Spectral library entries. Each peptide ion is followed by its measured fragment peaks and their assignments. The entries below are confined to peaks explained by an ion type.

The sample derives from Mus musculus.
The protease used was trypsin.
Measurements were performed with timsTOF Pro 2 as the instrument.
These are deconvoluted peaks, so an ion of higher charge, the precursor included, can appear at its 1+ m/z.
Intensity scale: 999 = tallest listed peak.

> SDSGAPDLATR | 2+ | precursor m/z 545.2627
260.088 16 DSG internal
290.093 12 b3
329.105 46 b4-18
331.126 20 DSGA internal
347.118 72 b4
390.162 47 a5
400.143 48 b5-18
418.155 86 b5
460.284 95 y4
497.203 19 b6-18
575.314 60 y5
672.365 999 y6
743.401 74 y7
782.406 12 y8-18
800.424 137 y8
887.459 190 y9
1002.468 12 y10
Certainty: secure, 99%